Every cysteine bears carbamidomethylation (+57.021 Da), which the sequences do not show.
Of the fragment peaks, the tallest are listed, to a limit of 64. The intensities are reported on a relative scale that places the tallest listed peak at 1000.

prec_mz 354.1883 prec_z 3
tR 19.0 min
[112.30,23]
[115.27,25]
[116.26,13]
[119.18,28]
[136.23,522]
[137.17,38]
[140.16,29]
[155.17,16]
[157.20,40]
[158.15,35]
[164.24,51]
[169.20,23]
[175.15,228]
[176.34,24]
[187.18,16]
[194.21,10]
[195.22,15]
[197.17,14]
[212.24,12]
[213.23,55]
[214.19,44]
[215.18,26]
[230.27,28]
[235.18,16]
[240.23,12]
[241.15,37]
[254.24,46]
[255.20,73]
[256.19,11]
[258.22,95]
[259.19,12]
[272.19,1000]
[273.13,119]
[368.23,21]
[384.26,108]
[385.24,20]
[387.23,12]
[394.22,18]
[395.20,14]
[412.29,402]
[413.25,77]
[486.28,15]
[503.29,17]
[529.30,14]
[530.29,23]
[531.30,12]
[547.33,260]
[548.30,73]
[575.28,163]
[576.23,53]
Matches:
  RTPGYVDPR 98%
Mods: none
Backbone bonds with an ion: 5 of 8
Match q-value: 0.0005
Matched peaks: 136.23 is imm. Y | 175.15 is y1 | 230.27 is a2 | 241.15 is b2-NH3 | 255.20 is y2-NH3 | 258.22 is b2 | 272.19 is y2 | 384.26 is a4 | 412.29 is b4 | 413.25 is b4 isotope | 547.33 is a5 | 575.28 is b5 | 576.23 is b5 isotope

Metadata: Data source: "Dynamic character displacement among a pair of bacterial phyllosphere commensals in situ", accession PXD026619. Species listed for the study: Rhizobium sp. Leaf68 and Sphingomonas sp. Leaf257. Protease used: trypsin. Acquisition: HCD on Orbitrap Fusion. MS2 resolution: low (0.5 m/z tolerance).